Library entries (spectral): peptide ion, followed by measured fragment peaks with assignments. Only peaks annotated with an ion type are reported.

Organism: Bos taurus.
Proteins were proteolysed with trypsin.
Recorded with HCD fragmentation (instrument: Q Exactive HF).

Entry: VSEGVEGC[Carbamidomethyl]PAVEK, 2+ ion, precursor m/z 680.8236
889.408=1000 = y8
760.364=778 = y7
1045.504=560 = y10
543.313=459 = y5
373.169=250 = b4
187.108=221 = b2
159.113=214 = a2
169.097=179 = b2-H2O
147.112=156 = y1
Probability: 0.99

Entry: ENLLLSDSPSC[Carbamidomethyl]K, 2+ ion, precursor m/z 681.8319
780.317=1000 = y7
893.402=969 = y8
244.091=666 = b2
357.176=563 = b3
339.167=499 = b3-H2O
147.113=496 = y1
1006.485=482 = y9
226.081=465 = b2-H2O
578.259=426 = y5
491.228=336 = y4
227.066=188 = b2-NH3
Probability: 0.99

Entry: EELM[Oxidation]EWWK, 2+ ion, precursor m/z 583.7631
147.113=1000 = y1
648.315=991 = y4
333.193=795 = y2
795.353=763 = y5
630.311=606 = y4-H2O
354.166=506 = b3-H2O
519.270=433 = y3
454.722=390 = y6++
908.431=343 = y6
501.200=329 = b4-H2O
259.092=327 = b2
Probability: 0.99